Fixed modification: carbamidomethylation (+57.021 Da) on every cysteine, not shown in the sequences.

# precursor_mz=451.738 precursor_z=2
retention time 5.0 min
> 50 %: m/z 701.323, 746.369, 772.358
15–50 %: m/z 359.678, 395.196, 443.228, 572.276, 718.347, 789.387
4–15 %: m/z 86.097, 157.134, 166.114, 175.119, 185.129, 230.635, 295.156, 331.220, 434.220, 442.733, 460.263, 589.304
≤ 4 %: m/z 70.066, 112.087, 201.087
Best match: LAEEERR [very high, 99%]
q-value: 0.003; Neutral mass: 901.461 Da
Peak assignments: 175.119 y1 +R; 331.220 y2 +R; 460.263 y3 +E; 589.304 y4 +E; 295.156 y4²⁺; 718.347 y5 +E; 359.678 y5²⁺; 789.387 y6 +A; 395.196 y6²⁺; 185.129 b2 +LA; 572.276 y4-NH3; 701.323 y5-NH3; 772.358 y6-NH3; 157.134 a2; 442.733 parent-H2O²⁺; 443.228 parent-NH3²⁺; 201.087 internal AE; 86.097 immonium L/I; 112.087 immonium R-NH3

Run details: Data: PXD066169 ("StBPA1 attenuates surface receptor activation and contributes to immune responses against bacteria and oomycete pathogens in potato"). Organism: Solanum tuberosum. Sample conditions: material: recombinant protein (GST-StBPA) in vitro kinase reaction; treatment: MBP-StBAK1 kinase domain. Proteolysis: trypsin. Recorded on Q Exactive.